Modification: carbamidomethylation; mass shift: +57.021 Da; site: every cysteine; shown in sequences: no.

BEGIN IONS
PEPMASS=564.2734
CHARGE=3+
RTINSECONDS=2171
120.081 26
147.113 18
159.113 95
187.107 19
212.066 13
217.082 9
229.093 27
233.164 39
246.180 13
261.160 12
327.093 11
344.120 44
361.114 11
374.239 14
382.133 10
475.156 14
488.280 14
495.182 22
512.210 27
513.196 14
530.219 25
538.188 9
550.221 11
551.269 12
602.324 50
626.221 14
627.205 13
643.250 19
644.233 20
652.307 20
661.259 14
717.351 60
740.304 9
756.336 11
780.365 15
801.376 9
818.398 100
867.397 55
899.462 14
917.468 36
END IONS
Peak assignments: y1 (147.11), y2 (246.18), y3^2+ (159.11), y4 (374.24), y5 (488.28), y6 (602.32), y7 (717.35), y8 (818.40), y9 (917.47), b2 (187.11), b5 (530.22), b6 (661.26), y8-NH3 (801.38), y9-H2O (899.46), b5-H2O (512.21), b5-NH3 (513.20), b6-H2O (643.25), b6-NH3 (644.23), b7-H2O (756.34), int. TD (217.08), int. NN (229.09), int. NND (344.12), int. NDM (361.11), int. NNDM (475.16)
Proposed peptides:
* SVNNDMIVTDNNGAVK	confident
Chemical formula: C68H115N21O27S
Calculated monoisotopic mass: 1689.7992 Da
Precursor mass error: -0.5 ppm
Share of listed intensity explained: 70%
Bond coverage: 12 of 15
Protein match: TGF-beta receptor type-2 (TGFBR2, P37173)
Residues: 31-46
Organism: Homo sapiens
Stretches of unproven order: S1-V2, N3-D5

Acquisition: The sample was sourced from Homo sapiens. Enzyme: trypsin. Fragmentation = HCD.